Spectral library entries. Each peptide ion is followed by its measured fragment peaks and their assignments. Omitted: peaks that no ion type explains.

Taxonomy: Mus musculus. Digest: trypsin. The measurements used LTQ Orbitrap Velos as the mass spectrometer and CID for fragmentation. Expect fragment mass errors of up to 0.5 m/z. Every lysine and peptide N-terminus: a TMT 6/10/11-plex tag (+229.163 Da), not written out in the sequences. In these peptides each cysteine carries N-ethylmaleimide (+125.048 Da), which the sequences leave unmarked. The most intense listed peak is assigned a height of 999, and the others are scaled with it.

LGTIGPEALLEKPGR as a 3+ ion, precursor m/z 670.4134
329.19 252 y3
501.34 273 b3
556.91 921 y8(2+)
614.42 480 b4
621.55 507 y9(2+)
664.50 345 precursor-H2O(3+)
686.59 330 y4
698.57 520 y11(2+)
754.97 248 y12(2+)
815.44 373 y5
834.14 623 y14(2+)
841.07 999 b12(2+)
897.53 407 b7
968.48 294 b8
1323.68 293 b11
How sure: high

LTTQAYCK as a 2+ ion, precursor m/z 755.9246
315.23 157 a1
343.17 275 b1
376.30 150 y1
444.30 209 b2
517.39 56 a3
527.31 64 b3-H2O
545.31 176 b3
604.31 354 y2
605.25 42 y2 M+1
645.44 75 a4
655.42 80 b4-H2O
673.42 406 b4
674.37 47 b4 M+1
716.50 66 a5
744.40 292 b5
747.09 360 precursor-H2O(2+)
767.35 461 y3
768.41 61 y3 M+1
838.41 568 y4
839.44 68 y4 M+1
879.40 43 a6
907.49 256 b6
908.48 39 b6 M+1
949.42 101 y5-NH3
966.42 337 y5
967.55 59 y5 M+1
1067.47 512 y6
1068.42 69 y6 M+1
1135.60 148 b7
1150.52 38 y7-H2O
1168.52 999 y7
1169.50 159 y7 M+1
How sure: high

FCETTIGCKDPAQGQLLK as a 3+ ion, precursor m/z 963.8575
376.15 34 y1
602.43 22 y3
734.30 33 b3
787.62 74 y5
846.33 52 b9(2+)
904.03 999 b10(2+)
915.49 25 y6
920.93 65 y12(2+)
936.41 56 b5
977.56 30 y13(2+)
988.16 30 b12(2+)
1028.25 27 y14(2+)
1051.76 87 b13(2+)
1066.66 25 y8-NH3
1083.65 495 y8
1084.62 142 y8 M+1
1106.51 23 b7
1201.22 49 b16(2+)
1806.72 57 b10
How sure: high

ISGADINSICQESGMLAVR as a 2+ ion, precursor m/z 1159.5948
673.36 653 b5
733.49 275 y7
900.54 186 b7
916.56 237 y16(2+)
972.48 194 y9-H2O
987.54 198 b8
990.48 184 y9
1100.57 213 b9
1150.56 369 precursor-H2O(2+)
1218.46 420 y10
1331.54 206 y11
1418.66 165 y12
1532.61 339 y13
1585.77 260 b12
1645.69 999 y14
1888.75 166 y17
1975.76 453 y18
How sure: high